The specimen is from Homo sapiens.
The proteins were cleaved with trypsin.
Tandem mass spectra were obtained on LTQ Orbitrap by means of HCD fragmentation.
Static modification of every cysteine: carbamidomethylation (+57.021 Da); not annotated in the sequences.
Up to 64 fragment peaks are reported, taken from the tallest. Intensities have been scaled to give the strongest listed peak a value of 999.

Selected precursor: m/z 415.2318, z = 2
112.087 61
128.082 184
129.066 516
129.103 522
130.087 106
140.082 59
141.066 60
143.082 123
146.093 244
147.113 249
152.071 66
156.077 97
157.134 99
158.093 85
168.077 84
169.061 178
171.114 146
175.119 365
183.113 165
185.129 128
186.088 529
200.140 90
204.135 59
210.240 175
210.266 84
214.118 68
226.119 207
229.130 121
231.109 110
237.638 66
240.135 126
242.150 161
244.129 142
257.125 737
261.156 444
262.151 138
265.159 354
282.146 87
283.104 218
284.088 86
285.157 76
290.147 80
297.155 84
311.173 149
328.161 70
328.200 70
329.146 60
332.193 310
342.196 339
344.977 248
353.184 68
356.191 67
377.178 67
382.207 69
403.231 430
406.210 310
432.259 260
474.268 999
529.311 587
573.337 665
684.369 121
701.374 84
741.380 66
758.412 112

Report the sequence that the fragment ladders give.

The 2+ precursor ion, m/z 415.2318, has neutral mass 828.449 Da.

The y-ion series, read from the C-terminus, with a start of 19.018 (water plus a proton):
y1 147.113: +128.095 = K
y2 261.156: +114.043 = N
y3 332.193: +71.037 = A
y4 403.231: +71.038 = A
y5 474.268: +71.037 = A
y6 573.337: +99.069 = V
y8 758.412: +185.075 = a gap that may be A + N, or G + Q (this step gives no order)
Interval from the last y ion to the full peptide (MH+): 71.04 = A

From a start of one proton (1.007), the b ions read from the N-terminal end:
b(n) 129.066: +128.059 = a gap that may be Q, or A + G (this step gives no order)
b(n) 257.125: +128.059 = Q
b(n) 356.191: +99.066 = V

Between the cleavages of b 129.066 and y 758.412, by the precursor mass: 57.01 = G

The sequence assigned to this spectrum is AGQVAAANK, and its computed mass is 828.445 Da.

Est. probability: 99%
Assigned peaks: y1 147.113, y2 261.156, y3 332.193, y4 403.231, y5 474.268, y5++ 237.638, y6 573.337, y8 758.412, b2 129.066, b3 257.125, b4 356.191, y1-H2O 129.103, y1-NH3 130.087, y2-NH3 244.129, y7-NH3 684.369, a3 229.130, a4 328.200, internal AAA 214.118, internal VAA 242.150, internal GQV 285.157, internal AAAN 328.161